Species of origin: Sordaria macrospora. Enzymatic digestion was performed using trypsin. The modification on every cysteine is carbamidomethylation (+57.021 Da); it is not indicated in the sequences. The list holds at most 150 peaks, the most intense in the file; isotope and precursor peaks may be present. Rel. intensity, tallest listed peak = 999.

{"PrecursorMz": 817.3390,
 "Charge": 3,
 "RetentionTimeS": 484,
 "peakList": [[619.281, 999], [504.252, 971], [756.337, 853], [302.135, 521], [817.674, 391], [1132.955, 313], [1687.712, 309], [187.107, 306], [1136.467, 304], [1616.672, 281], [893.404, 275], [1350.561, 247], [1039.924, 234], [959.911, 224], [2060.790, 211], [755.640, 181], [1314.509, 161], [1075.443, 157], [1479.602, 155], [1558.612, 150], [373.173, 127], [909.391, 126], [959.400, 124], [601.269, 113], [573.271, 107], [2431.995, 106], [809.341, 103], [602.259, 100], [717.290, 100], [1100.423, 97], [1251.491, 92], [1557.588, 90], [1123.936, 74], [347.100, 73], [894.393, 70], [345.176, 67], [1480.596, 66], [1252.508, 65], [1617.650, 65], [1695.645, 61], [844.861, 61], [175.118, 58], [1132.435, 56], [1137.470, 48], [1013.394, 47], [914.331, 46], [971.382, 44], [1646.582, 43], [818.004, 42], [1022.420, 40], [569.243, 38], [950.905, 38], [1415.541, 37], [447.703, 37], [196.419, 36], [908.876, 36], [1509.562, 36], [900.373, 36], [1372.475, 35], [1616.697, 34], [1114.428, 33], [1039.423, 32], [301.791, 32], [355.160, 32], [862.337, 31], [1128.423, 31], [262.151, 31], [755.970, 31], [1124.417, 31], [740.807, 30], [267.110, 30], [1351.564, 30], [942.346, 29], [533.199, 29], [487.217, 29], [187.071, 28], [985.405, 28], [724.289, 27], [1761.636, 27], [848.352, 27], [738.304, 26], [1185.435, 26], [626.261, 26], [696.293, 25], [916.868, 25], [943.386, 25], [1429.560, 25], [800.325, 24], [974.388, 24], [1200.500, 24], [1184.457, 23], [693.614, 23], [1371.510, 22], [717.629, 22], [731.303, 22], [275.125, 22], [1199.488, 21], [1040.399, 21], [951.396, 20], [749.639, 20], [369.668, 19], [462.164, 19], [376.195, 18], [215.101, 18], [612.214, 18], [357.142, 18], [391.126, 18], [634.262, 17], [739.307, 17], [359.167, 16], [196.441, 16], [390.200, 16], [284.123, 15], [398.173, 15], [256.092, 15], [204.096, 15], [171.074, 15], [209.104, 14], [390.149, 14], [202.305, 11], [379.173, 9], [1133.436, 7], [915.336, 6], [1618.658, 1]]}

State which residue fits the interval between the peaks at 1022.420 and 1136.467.
The gap comes to 114.047. The residue that fits is asparagine (N), residue mass 114.043.

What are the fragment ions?
m/z 175.118: y1
m/z 262.151: y2
m/z 376.195: y3
m/z 504.252: y5
m/z 619.281: y6
m/z 756.337: y7
m/z 893.404: y8
m/z 1022.420: y9
m/z 1136.467: y10
m/z 1251.491: y11
m/z 626.261: y11^2
m/z 1350.561: y12
m/z 1479.602: y13
m/z 1616.672: y14
m/z 1687.712: y15
m/z 908.876: y16^2
m/z 959.400: y17^2
m/z 1039.423: y18^2
m/z 1132.435: y20^2
m/z 187.107: b2
m/z 302.135: b3
m/z 373.173: b4
m/z 533.199: b5
m/z 634.262: b6
m/z 971.382: b9
m/z 1100.423: b10
m/z 1199.488: b11
m/z 1314.509: b12
m/z 1557.588: b14
m/z 359.167: y3-NH3
m/z 487.217: y5-NH3
m/z 601.269: y6-H2O
m/z 602.259: y6-NH3
m/z 369.668: y7-H2O^2
m/z 731.303: y13-H2O^2
m/z 800.325: y14-NH3^2
m/z 900.373: y16-NH3^2
m/z 950.905: y17-NH3^2
m/z 2060.790: y18-NH3
m/z 1123.936: y20-NH3^2
m/z 284.123: b3-H2O
m/z 355.160: b4-H2O
m/z 345.176: a4
m/z 943.386: a9
m/z 187.071: int. DA
m/z 209.104: int. AH
m/z 215.101: int. VD
m/z 267.110: int. HE
m/z 275.125: int. HH
m/z 347.100: int. DAC
m/z 390.149: int. HHN[+0.9840]
m/z 391.126: int. CTE
m/z 462.164: int. ACTE
m/z 959.911: y17^2 M+1
m/z 1137.470: y10 M+1
m/z 1200.500: b11 M+1
m/z 1351.564: y12 M+1
m/z 1480.596: y13 M+1

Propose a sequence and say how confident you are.
SVDACTEAHEVDNEHHN[+0.9840]GANSR - confident, 99%

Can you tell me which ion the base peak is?
Peak at m/z 619.281, assigned y6: the last 6 residues (NGANSR), charge 1+.

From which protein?
STI1 domain-containing protein (SMACR_01394, A0A8S8ZUE7), residues 471 to 492.

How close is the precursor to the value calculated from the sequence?
The calculated value is m/z 817.3389, and the resulting error is +0.1 ppm.